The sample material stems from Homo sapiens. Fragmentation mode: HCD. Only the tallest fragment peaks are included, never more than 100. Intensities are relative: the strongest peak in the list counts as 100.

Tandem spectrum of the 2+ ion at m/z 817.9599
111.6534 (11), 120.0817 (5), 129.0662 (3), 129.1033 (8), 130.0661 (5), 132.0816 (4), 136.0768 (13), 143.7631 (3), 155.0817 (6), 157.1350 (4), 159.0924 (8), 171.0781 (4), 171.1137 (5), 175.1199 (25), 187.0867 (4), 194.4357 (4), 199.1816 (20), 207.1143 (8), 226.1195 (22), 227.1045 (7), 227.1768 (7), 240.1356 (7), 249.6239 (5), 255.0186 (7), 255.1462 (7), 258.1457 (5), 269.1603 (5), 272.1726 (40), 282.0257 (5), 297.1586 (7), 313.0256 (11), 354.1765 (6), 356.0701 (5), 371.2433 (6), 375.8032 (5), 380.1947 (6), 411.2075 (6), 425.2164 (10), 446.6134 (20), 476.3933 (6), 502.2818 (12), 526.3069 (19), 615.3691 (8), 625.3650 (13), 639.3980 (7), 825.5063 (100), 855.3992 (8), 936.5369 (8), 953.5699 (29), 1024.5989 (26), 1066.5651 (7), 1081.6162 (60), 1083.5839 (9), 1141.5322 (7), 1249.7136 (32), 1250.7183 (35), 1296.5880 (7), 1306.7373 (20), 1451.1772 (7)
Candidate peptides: {"IGSAGPAGAQPLLMVPR": "99%"}
Modified residues: none | Formula: C72H123N21O20S | Bonds covered: 13 of 16 | Protein match: Protein argonaute-3 (AGO3, Q9H9G7) | Residues the ladder does not order: I1-G2, P6-A7, P11-L12
What each peak is: [(129.0662, "AG internal"), (155.0817, "GP internal"), (171.1137, "b2"), (175.1199, "y1"), (199.1816, "LL-CO internal"), (226.1195, "QP internal"), (227.1768, "LL internal"), (240.1356, "b3-H2O"), (255.1462, "y2-NH3"), (258.1457, "b3"), (272.1726, "y2"), (297.1586, "AQP internal"), (354.1765, "GAQP internal"), (371.2433, "y3"), (425.2164, "PAGAQ internal"), (502.2818, "y4"), (615.3691, "y5"), (625.3650, "y12++"), (825.5063, "y7"), (936.5369, "y8-NH3"), (953.5699, "y8"), (1024.5989, "y9"), (1081.6162, "y10"), (1249.7136, "y12"), (1250.7183, "y12 isotope"), (1306.7373, "y13")]